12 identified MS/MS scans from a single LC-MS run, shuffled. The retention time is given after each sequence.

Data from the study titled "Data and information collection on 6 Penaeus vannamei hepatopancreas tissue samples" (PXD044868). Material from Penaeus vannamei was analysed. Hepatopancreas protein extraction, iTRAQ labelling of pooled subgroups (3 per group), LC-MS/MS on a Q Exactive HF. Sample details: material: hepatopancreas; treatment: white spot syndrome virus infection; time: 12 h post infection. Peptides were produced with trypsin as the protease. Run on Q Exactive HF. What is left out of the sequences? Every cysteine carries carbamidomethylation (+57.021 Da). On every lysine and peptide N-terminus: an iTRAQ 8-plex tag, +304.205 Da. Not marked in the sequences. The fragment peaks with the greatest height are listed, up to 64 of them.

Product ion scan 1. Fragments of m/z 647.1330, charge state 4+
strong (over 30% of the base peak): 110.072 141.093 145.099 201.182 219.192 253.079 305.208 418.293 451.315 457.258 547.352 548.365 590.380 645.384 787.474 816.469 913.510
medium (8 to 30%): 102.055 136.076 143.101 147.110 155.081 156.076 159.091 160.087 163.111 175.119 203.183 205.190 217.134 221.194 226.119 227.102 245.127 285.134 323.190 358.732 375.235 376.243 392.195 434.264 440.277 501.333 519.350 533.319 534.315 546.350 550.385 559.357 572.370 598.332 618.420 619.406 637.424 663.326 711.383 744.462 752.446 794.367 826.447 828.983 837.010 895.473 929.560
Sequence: ITAPELPKDVPGAEAIISR
Confidence in the match: 99%
Matched peaks:
y1	175.119
y3	375.235
y5	559.357
y9	913.510
y9 2+	457.258
y13 2+	828.983
b1	418.293
b2	519.350
b3	590.380
b5	816.469
b6	929.560
b9 2+	787.474
b10 2+	837.010
y2-NH3	245.127
b2-H2O	501.333
b3-H2O	572.370
internal-PGA	226.119
internal-PKD	645.384
immonium E	102.055
RT: 46.3 min

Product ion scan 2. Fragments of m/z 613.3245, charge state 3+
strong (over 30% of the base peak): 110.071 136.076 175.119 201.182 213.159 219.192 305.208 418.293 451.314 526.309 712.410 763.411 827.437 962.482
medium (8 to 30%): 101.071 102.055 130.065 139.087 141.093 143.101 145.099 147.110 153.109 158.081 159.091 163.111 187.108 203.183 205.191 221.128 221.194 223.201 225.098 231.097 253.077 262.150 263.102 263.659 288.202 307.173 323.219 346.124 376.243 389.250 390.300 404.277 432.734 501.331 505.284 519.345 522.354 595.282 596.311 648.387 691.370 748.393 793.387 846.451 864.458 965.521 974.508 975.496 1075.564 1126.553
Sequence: ITEDTFDVSHTLR
Confidence in the match: 99%
Matched peaks:
y1	175.119
y2	288.202
y3	389.250
y4	526.309
y4 2+	263.659
y5 2+	307.173
y6	712.410
y7	827.437
y8	974.508
y9	1075.564
b1	418.293
b2	519.345
b3	648.387
b4	763.411
b5	864.458
b7	1126.553
y5-NH3	596.311
b2-H2O	501.331
b5-H2O	846.451
a1	390.300
internal-VS	187.108
internal-SH	225.098
internal-TE	231.097
internal-FD	263.102
internal-TED	346.124
immonium E	102.055
immonium H	110.071
RT: 40.0 min

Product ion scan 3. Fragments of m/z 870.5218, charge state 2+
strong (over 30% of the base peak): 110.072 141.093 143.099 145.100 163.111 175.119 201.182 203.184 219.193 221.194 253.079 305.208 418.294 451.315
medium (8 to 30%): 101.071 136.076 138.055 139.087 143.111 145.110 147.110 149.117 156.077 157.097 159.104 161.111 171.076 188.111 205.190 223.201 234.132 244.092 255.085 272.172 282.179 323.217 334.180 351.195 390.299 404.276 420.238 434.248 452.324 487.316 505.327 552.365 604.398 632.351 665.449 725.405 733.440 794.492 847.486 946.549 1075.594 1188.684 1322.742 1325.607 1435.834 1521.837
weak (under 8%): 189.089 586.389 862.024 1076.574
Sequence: LSVENVELTK
Confidence in the match: 99%
Matched peaks:
y1	451.315
y2	552.365
y3	665.449
y4	794.492
y9	1322.742
b1	418.294
b2	505.327
b3	604.398
b4	733.440
b5	847.486
b6	946.549
b7	1075.594
b8	1188.684
b2-H2O	487.316
b3-H2O	586.389
a1	390.299
RT: 39.5 min

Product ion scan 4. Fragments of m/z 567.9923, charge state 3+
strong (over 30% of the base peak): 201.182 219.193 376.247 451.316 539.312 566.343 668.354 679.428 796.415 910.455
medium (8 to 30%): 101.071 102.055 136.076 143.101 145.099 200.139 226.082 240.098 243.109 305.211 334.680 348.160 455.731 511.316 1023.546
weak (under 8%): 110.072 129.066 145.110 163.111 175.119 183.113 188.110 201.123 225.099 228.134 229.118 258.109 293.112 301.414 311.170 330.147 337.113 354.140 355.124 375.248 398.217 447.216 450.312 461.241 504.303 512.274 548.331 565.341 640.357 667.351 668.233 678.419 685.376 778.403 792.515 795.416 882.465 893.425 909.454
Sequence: AYEQNIIDK
Confidence in the match: 99%
Matched peaks:
y1	451.316
y2	566.343
y3	679.428
y4	792.515
b1	376.247
b2	539.312
b3	668.354
b4	796.415
b5	910.455
b6	1023.546
y2-H2O	548.331
b4-H2O	778.403
b5-NH3	893.425
a2	511.316
a3	640.357
a5	882.465
internal-NI-CO	200.139
internal-ID-CO	201.123
internal-NI	228.134
internal-ID	229.118
internal-EQ-H2O	240.098
internal-QN	243.109
internal-EQ	258.109
internal-YE	293.112
immonium Q	101.071
immonium E	102.055
immonium Y	136.076
cleaved tag	305.211
RT: 33.3 min

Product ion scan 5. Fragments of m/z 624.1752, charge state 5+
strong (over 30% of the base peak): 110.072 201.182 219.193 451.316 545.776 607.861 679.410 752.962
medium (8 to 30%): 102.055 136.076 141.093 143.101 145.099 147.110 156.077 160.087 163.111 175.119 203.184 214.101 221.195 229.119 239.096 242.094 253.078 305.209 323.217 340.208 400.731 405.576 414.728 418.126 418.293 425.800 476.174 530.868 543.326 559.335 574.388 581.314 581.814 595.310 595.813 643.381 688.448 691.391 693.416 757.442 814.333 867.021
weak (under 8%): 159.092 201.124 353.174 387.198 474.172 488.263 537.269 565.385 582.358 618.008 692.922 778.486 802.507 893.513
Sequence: LKPLSVEEVEVAPPQKGEVR
Confidence in the match: 99%
Matched peaks:
y1	175.119
y7 2+	559.335
y8 2+	607.861
y8 3+	405.576
y9 2+	643.381
y10 2+	692.922
y11 2+	757.442
b1	418.293
b2 2+	425.800
b4 2+	530.868
b5 2+	574.388
b7 2+	688.448
b8 2+	752.962
b9 2+	802.507
b10 2+	867.021
b5-H2O 2+	565.385
immonium E	102.055
Likely co-fragmented peptide: GITDHFDVPMK (3+, m/z 623.34): y1 451.316, y2 582.358, y3 679.410, b4 691.391, y4 778.486, y5 893.513
RT: 39.0 min

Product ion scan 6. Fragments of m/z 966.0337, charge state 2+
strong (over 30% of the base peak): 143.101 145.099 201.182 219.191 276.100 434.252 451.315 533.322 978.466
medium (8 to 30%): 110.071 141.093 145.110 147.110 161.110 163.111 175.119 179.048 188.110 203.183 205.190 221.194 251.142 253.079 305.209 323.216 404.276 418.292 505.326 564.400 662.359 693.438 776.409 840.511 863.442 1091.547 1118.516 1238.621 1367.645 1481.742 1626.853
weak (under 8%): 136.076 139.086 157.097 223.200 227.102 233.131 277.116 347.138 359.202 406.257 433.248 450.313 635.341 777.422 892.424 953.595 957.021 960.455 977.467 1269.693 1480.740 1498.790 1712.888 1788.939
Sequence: EVENSDIFEIK
Confidence in the match: 99%
Matched peaks:
y1	451.315
y2	564.400
y3	693.438
y4	840.511
y5	953.595
y8	1269.693
y8 2+	635.341
b1	434.252
b2	533.322
b3	662.359
b4	776.409
b5	863.442
b6	978.466
b7	1091.547
b8	1238.621
b9	1367.645
b10	1480.740
b6-H2O	960.455
a1	406.257
a2	505.326
prec-H2O 2+	957.021
internal-FE	277.116
cleaved tag	305.209
b10 isotope	1481.742
RT: 43.7 min

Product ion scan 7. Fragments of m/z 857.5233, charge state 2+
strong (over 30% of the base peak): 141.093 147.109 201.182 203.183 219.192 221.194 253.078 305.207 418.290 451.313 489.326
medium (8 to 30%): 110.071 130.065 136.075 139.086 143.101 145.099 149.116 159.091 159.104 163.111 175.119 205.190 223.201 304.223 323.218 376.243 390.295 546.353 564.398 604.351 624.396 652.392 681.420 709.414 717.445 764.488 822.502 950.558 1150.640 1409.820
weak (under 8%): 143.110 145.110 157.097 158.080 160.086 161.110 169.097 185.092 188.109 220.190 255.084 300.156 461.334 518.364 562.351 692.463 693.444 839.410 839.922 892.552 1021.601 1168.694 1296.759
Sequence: LQYIQAELK
Confidence in the match: 99%
Matched peaks:
y1	451.313
y2	564.398
y3	693.444
y4	764.488
y5	892.552
y7	1168.694
y8	1296.759
b1	418.290
b2	546.353
b3	709.414
b4	822.502
b5	950.558
b6	1021.601
b7	1150.640
a1	390.295
a2	518.364
a3	681.420
immonium Y	136.075
RT: 50.4 min

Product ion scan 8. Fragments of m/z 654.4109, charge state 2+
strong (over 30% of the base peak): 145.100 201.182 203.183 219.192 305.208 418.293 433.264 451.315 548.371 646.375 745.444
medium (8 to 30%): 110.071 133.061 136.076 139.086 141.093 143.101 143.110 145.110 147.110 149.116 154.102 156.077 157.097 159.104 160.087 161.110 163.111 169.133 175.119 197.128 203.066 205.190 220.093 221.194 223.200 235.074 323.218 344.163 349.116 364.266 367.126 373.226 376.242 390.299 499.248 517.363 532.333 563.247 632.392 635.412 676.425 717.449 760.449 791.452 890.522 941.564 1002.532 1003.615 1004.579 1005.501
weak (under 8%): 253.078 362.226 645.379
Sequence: LVDGAPK
Confidence in the match: 95%
Matched peaks:
y1	451.315
y2	548.371
y4	676.425
y5	791.452
y6	890.522
b1	418.293
b2	517.363
b3	632.392
b5	760.449
a1	390.299
RT: 27.6 min

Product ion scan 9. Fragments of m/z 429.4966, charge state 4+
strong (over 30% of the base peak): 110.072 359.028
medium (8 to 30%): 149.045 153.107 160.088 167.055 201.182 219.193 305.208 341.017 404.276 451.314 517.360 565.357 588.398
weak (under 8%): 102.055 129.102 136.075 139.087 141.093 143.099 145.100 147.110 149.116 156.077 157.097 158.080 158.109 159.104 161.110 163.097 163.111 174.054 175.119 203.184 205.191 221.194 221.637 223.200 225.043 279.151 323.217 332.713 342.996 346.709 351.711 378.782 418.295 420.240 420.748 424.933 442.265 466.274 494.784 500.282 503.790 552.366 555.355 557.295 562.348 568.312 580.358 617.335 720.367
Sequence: IHHLGSGEEK
Confidence in the match: 99%
Matched peaks:
y1	451.314
y2	580.358
b1	418.295
b2	555.355
b3 2+	346.709
b7 2+	503.790
b8 2+	568.312
y2-H2O	562.348
b6-H2O 2+	466.274
b7-H2O 2+	494.784
immonium E	102.055
immonium H	110.072
RT: 19.2 min

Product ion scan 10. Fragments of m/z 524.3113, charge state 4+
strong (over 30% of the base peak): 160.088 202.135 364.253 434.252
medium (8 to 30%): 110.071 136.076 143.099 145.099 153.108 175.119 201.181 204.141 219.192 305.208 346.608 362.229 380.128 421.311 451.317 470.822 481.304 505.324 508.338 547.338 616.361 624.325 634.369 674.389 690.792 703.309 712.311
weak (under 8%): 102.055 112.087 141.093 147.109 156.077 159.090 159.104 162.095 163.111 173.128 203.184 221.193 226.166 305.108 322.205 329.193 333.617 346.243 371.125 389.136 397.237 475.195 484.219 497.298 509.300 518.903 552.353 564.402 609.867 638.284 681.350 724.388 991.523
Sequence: EISLEDYKGK
Confidence in the match: 99%
Matched peaks:
y1	451.317
y2	508.338
y3 2+	470.822
y4 2+	552.353
y5 2+	609.867
y6 2+	674.389
b1	434.252
b2	547.338
b3	634.369
b6	991.523
b3-H2O	616.361
immonium E	102.055
immonium Y	136.076
RT: 34.1 min

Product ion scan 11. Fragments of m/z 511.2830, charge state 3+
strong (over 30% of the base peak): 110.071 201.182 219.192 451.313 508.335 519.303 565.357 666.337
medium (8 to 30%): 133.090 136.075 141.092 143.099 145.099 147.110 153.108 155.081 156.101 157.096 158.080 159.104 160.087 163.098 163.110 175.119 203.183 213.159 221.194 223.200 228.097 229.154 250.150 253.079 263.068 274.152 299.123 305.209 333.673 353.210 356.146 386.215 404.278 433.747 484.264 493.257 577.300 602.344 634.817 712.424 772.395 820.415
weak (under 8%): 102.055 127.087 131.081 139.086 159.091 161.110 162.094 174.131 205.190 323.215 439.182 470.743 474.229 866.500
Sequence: VDM[+15.9949]PGFGGK
Confidence in the match: 99%
Matched peaks:
y1	451.313
y2	508.335
y3	565.357
y4	712.424
y6	866.500
y6 2+	433.747
b1	404.278
b2	519.303
b3	666.337
b5	820.415
b3-CH4SO	602.344
cleaved tag	305.209
RT: 28.7 min

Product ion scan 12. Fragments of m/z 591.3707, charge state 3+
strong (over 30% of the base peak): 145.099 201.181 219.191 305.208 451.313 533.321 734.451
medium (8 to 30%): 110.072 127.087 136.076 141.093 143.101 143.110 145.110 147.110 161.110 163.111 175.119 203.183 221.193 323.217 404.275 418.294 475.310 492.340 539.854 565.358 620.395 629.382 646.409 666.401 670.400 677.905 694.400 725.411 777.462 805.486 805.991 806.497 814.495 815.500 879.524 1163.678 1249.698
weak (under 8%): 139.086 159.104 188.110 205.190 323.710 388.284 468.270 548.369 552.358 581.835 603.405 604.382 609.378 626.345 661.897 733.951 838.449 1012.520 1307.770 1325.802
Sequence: LDIKENK
Confidence in the match: 99%
Matched peaks:
y1	451.313
y2	565.358
y3	694.400
y5 2+	620.395
y6 2+	677.905
b1	418.294
b2	533.321
b3	646.409
b4 2+	539.854
b5 2+	604.382
RT: 28.1 min